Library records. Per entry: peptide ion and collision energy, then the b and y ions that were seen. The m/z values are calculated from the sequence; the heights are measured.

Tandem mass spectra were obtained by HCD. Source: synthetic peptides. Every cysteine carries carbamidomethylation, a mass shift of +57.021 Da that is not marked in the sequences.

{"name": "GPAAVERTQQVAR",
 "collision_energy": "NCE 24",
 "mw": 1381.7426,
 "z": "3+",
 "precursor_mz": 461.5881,
 "Mz": [155.081, 175.119, 226.119, 297.156, 345.224, 396.224, 429.749, 494.270, 519.770, 543.804, 579.323, 614.841],
 "rel_int": [21, 2, 20, 12, 2, 6, 4, 32, 5, 64, 77, 100],
 "label": ["b2", "y1", "b3", "b4", "y3", "b5", "y7^2", "y8^2", "b10^2", "y9^2", "y10^2", "y11^2"]}

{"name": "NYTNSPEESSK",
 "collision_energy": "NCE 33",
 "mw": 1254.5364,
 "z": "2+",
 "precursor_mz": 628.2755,
 "Mz": [147.113, 234.145, 278.114, 321.177, 338.661, 379.161, 382.177, 450.219, 489.722, 493.204, 571.254, 579.262, 580.236, 676.315, 763.347, 877.390, 978.437, 1141.501],
 "rel_int": [5, 8, 49, 21, 2, 14, 1, 17, 1, 1, 1, 6, 4, 75, 43, 52, 100, 2],
 "label": ["y1", "y2", "b2", "y3", "y6^2", "b3", "y7^2", "y4", "y9^2", "b4", "y10^2", "y5", "b5", "y6", "y7", "y8", "y9", "y10"]}

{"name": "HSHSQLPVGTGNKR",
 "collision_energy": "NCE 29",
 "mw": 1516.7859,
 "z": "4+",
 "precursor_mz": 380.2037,
 "Mz": [175.119, 181.582, 209.132, 225.098, 237.643, 276.828, 288.167, 289.128, 303.214, 316.677, 345.670, 357.209, 362.157, 366.212, 394.196, 414.738, 417.257, 443.730, 449.189, 471.280, 474.278, 575.326, 577.248, 632.347, 690.332, 731.416, 828.469],
 "rel_int": [24, 9, 1, 19, 5, 10, 8, 49, 9, 14, 45, 6, 10, 11, 19, 55, 9, 3, 9, 6, 41, 16, 27, 100, 18, 31, 11],
 "label": ["y1", "b3^2", "y3^2", "b2", "y4^2", "y8^3", "y5^2", "b5^2", "y2", "y6^2", "b6^2", "y10^3", "b3", "y7^2", "b7^2", "y8^2", "y3", "b8^2", "b4", "y9^2", "y4", "y5", "b5", "y6", "b6", "y7", "y8"]}

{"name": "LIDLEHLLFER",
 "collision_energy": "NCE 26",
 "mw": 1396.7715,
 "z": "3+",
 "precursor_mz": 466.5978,
 "Mz": [175.119, 227.175, 304.162, 339.203, 342.202, 361.198, 407.732, 451.230, 472.253, 528.795, 564.314, 586.309, 642.851, 677.398, 721.388, 814.457, 834.472, 943.500, 1056.584],
 "rel_int": [4, 8, 1, 1, 2, 1, 10, 6, 5, 8, 10, 100, 31, 9, 3, 6, 1, 3, 1],
 "label": ["y1", "b2", "y2", "y5^2", "b3", "b6^2", "y6^2", "y3", "y7^2", "y8^2", "y4", "y9^2", "y10^2", "y5", "b6", "y6", "b7", "y7", "y8"]}